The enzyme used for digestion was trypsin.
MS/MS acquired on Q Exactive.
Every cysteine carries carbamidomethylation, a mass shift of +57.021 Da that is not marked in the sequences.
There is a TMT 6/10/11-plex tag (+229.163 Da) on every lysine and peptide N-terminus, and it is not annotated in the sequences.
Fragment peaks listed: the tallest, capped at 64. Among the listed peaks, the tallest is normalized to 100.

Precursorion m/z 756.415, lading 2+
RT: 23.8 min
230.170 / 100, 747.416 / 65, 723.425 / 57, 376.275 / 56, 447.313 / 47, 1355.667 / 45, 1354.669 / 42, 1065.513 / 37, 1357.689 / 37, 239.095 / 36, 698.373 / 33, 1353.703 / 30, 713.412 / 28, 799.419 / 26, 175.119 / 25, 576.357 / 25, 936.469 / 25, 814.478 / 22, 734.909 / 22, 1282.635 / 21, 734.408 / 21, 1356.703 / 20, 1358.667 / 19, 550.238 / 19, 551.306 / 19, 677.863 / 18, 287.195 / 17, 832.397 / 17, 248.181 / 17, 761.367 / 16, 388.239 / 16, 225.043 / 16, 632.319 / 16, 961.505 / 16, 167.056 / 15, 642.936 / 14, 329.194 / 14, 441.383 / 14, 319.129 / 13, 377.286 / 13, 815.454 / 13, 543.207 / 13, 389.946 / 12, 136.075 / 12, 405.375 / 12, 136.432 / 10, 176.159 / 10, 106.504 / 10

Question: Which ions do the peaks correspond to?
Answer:
mz,ion
376.275,y1 +K
447.313,y2 +A
576.357,y3 +E
713.412,y4 +H
287.195,b1 +G
388.239,b2 +T
551.306,b3 +Y
698.373,b4 +F
799.419,b5 +T
936.469,b6 +H
1065.513,b7 +E
747.416,p-H2O++
136.075,imm Y
230.170,cleaved tag

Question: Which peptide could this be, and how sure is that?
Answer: GTYFTHEAK, firm, 99%

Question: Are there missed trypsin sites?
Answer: There are none.